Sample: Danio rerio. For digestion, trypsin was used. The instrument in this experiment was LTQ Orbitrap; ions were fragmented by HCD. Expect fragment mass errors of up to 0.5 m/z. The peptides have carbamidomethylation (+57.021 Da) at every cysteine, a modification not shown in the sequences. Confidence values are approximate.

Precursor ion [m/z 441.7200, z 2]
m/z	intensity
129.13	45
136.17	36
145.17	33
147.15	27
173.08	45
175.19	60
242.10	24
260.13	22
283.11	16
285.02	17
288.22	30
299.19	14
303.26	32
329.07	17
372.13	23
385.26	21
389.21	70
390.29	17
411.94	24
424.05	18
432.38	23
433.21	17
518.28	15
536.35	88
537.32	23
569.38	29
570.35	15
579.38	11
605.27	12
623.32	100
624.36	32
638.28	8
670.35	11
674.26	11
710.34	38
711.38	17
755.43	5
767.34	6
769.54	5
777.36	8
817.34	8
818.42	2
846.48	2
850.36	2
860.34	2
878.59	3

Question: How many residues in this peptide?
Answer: Number of residues: 8.

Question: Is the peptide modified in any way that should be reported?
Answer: Modifications to report: none.

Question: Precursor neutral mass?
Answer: 881.425 Da, the result of (m/z minus 1.00728) times 2.

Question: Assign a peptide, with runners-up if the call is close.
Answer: DGSSFTLR
Match confidence: 99%

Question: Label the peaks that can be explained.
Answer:
  145.17 a2
  173.08 b2
  175.19 y1
  242.10 b3-H2O
  260.13 b3
  288.22 y2
  329.07 b4-H2O
  389.21 y3
  390.29 y3 13C
  518.28 y4-H2O
  536.35 y4
  537.32 y4 13C
  605.27 y5-H2O
  623.32 y5
  624.36 y5 13C
  710.34 y6
  711.38 y6 13C
  767.34 y7

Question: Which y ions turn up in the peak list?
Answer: y1, y2, y3, y4, y5, y6 and y7.

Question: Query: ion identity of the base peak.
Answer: m/z 623.32 corresponds to y5, i.e. the last 5 residues (SFTLR), charge 1+.

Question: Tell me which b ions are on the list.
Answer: b2 and b3.